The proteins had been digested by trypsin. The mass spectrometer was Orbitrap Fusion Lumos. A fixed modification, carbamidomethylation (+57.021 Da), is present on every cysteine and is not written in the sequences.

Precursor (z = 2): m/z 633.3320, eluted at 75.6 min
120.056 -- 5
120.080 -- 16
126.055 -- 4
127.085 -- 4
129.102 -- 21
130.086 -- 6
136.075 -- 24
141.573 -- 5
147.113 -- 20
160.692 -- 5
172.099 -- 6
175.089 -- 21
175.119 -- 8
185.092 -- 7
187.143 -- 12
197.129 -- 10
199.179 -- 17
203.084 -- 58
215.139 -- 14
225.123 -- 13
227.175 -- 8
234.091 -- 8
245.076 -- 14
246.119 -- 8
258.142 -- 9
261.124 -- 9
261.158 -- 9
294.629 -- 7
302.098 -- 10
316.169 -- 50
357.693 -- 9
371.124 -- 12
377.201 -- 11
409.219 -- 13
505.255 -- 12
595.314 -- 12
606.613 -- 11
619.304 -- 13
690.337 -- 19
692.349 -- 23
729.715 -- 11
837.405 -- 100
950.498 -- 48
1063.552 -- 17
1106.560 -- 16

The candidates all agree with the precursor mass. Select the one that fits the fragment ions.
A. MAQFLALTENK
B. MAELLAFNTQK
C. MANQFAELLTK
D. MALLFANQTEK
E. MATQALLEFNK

D - MALLFANQTEK.

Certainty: 99%
Matched peaks:
120.080 → F immonium
129.102 → y1-H2O
130.086 → y1-NH3
147.113 → y1
175.089 → a2
199.179 → int. LL-CO
203.084 → b2
227.175 → int. LL
258.142 → y2-H2O
261.158 → int. LF
316.169 → b3
377.201 → y3
505.255 → y4
619.304 → y5
690.337 → y6
837.405 → y7
950.498 → y8